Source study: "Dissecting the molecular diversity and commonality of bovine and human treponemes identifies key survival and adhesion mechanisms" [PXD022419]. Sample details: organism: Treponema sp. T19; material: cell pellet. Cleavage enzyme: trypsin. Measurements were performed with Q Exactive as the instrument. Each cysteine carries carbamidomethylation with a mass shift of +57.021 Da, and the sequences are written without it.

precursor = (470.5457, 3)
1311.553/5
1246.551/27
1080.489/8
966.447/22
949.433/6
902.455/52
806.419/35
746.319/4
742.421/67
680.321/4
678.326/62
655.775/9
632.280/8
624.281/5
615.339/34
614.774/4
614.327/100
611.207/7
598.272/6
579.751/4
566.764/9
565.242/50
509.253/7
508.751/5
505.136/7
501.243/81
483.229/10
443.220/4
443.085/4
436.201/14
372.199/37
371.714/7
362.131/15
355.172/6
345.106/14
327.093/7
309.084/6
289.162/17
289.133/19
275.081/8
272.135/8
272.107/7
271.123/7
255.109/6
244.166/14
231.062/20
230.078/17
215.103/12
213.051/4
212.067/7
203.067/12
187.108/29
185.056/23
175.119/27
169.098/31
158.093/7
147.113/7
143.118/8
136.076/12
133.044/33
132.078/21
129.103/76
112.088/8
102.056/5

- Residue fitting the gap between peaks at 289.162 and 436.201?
  The gap is 147.039, which matches methionine (M) with oxidation, residue mass 147.035.

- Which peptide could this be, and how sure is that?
  VDDNCKLEM(+15.99)NR (confidence 0.99)

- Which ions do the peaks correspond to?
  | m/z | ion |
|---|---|
| 175.12 | y1 |
| 289.16 | y2 |
| 436.20 | y3 |
| 565.24 | y4 |
| 678.33 | y5 |
| 806.42 | y6 |
| 966.45 | y7 |
| 1080.49 | y8 |
| 598.27 | y9²⁺ |
| 655.78 | y10²⁺ |
| 215.10 | b2 |
| 158.09 | y1-NH3 |
| 272.14 | y2-NH3 |
| 372.20 | y3-CH4SO |
| 501.24 | y4-CH4SO |
| 614.33 | y5-CH4SO |
| 742.42 | y6-CH4SO |
| 902.46 | y7-CH4SO |
| 949.43 | y7-NH3 |
| 1246.55 | y10-CH4SO |
| 187.11 | a2 |
| 345.11 | internal-DDN |
| 505.14 | internal-DDNC |
| 102.06 | imm(E) |
| 112.09 | imm(R-NH3) |
| 133.04 | imm(C(cam)) |

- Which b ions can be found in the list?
  b2.

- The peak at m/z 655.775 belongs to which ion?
  The ion at m/z 655.775 is y10²⁺, corresponding to the last 10 residues (DDNCKLEMNR), charge 2+.

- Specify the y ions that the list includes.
  y1, y2, y3, y4, y5, y6, y7, y8, y9 and y10.

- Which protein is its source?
  Sec translocon accessory complex subunit YajC (HMPREF9195_00362, A0AA87NVK5, Treponema medium), residues 79 to 89.